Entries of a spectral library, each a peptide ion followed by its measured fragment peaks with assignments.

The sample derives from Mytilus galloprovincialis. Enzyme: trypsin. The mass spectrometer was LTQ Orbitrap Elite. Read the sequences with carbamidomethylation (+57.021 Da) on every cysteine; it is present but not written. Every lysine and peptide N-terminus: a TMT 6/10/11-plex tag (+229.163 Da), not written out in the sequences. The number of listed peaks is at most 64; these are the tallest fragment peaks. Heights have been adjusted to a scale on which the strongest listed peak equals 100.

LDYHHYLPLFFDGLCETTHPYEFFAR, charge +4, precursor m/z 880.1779
Mz 110.071 Int 84 imm(H)
Mz 120.080 Int 14 imm(F)
Mz 133.043 Int 4 imm(C(cam))
Mz 136.075 Int 5 imm(Y)
Mz 166.277 Int 3
Mz 175.118 Int 6 y1
Mz 183.148 Int 16 internal LP-CO
Mz 211.143 Int 15 internal LP
Mz 230.168 Int 10 cleaved tag
Mz 253.240 Int 16
Mz 257.253 Int 14
Mz 261.267 Int 14
Mz 273.133 Int 3 internal YH-CO
Mz 301.128 Int 4 internal YH
Mz 320.123 Int 3 internal FDG
Mz 329.596 Int 3
Mz 358.211 Int 7 internal PLF
Mz 390.164 Int 5 internal PYE
Mz 454.224 Int 3
Mz 458.279 Int 27 b2
Mz 540.291 Int 7 y4
Mz 588.499 Int 3
Mz 593.346 Int 8 a3
Mz 621.341 Int 23 b3
Mz 638.368 Int 4
Mz 669.332 Int 4 y5
Mz 730.405 Int 25 a4
Mz 748.381 Int 3
Mz 758.400 Int 100 b4
Mz 762.411 Int 3
Mz 822.188 Int 4
Mz 832.392 Int 4 y6
Mz 854.409 Int 2
Mz 860.778 Int 3
Mz 895.455 Int 11 b5
Mz 906.182 Int 3
Mz 912.434 Int 3
Mz 929.446 Int 87 y7
Mz 1033.443 Int 3
Mz 1058.514 Int 12 b6
Mz 1066.500 Int 18 y8
Mz 1075.477 Int 3
Mz 1127.234 Int 3
Mz 1167.545 Int 14 y9
Mz 1171.601 Int 12 b7
Mz 1268.597 Int 17 y10
Mz 1315.931 Int 3
Mz 1397.637 Int 7 y11
Mz 1403.867 Int 3
Mz 1404.163 Int 3
Mz 1477.421 Int 3
Mz 1539.645 Int 3 y12-H2O
Mz 1542.854 Int 5
Mz 1557.669 Int 13 y12
Mz 1558.659 Int 15
Mz 1560.681 Int 4
Mz 1573.943 Int 3
Mz 1586.029 Int 3
Mz 1671.730 Int 4
Mz 1727.761 Int 21 y14
Mz 1831.462 Int 4
Mz 1841.786 Int 8
Mz 1842.764 Int 5
Mz 1988.828 Int 4
Confidence: very strong